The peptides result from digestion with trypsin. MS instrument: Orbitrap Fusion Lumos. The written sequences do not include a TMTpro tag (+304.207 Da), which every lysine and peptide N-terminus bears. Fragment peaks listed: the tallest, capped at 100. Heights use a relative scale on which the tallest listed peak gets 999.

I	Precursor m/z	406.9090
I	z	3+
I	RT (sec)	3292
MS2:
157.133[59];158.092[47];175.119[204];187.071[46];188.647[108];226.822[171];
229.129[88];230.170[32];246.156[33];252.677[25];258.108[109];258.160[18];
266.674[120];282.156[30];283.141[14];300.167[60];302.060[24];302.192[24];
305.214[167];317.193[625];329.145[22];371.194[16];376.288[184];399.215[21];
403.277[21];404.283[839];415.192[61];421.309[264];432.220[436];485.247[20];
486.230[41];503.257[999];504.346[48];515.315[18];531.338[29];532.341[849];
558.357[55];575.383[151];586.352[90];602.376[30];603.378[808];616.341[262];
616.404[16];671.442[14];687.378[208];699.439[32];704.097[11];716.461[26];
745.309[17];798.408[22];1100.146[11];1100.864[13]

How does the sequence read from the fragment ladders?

The uncharged mass of the precursor at m/z 406.9090 (3+) is 1217.705 Da.

With water plus a proton (19.018) as the starting point, the y ladder from the C-terminus reads:
y1 175.119: +156.101 = R
y2 246.156: +71.037 = A
y3 317.193: +71.037 = A
y4 432.220: +115.027 = D
y5 503.257: +71.037 = A
y6 616.341: +113.084 = L/I
y7 687.378: +71.037 = A
From the final y ion to the whole peptide (MH+): 531.33 = possibly A + R, or L/I + N, or Q + V, after taking off the terminal +304.21 (order not shown)

Stepping through the b ions from the N-terminus, beginning from a proton (1.007):
b1 404.283: +403.276 = V with the terminal +304.21
b2 532.341: +128.058 = Q
b3 603.378: +71.037 = A
b4 716.461: +113.083 = L/I

Answer: the peptide is VQALADAAR, with calculated mass 1217.705 Da. The masses do not tell L from I, so that choice is not read from the ladders.

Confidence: 0.99
Fragment matches:
mz,ion
158.092,y1-NH3
175.119,y1
187.071,internal AD
229.129,y2-NH3
246.156,y2
258.108,internal ADA
300.167,y3-NH3
305.214,whole tag
317.193,y3
329.145,internal ADAA
371.194,internal ALAD
376.288,a1
399.215,y8-H2O^2
404.283,b1
415.192,y4-NH3
432.220,y4
485.247,y5-H2O
486.230,y5-NH3
503.257,y5
504.346,a2
515.315,b2-NH3
532.341,b2
575.383,a3
586.352,b3-NH3
603.378,b3
616.341,y6
687.378,y7
699.439,b4-NH3
716.461,b4
798.408,y8-NH3